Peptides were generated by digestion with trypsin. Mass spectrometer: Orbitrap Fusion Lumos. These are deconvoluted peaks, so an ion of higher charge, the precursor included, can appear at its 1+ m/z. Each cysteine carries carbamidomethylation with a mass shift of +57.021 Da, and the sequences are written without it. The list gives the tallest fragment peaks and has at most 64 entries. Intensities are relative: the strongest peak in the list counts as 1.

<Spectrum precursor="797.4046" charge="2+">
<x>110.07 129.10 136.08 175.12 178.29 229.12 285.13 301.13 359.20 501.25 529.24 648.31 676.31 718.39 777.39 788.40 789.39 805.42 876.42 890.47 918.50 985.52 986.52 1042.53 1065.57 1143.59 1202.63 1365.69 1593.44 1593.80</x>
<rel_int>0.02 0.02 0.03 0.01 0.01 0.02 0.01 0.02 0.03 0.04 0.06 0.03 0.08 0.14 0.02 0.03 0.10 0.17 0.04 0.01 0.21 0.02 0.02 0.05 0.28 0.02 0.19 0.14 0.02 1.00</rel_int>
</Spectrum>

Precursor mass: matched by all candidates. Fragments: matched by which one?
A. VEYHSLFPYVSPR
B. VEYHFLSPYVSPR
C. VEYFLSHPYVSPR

VEYHFLSPYVSPR, labeled B. Counting the matched b and y ions gives 9 for A, 13 for B and 7 for C.

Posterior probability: 99%
Fragment ions:
imm(H): 110.07
imm(Y): 136.08
y1: 175.12
b2: 229.12
int HF: 285.13
int YH: 301.13
y3: 359.20
a4: 501.25
b4: 529.24
a5: 648.31
b5: 676.31
y6: 718.39
prec-H2O²⁺: 788.40
b6: 789.39
y7: 805.42
b7: 876.42
y8: 918.50
y9: 1065.57
y10: 1202.63
y11: 1365.69
prec: 1593.80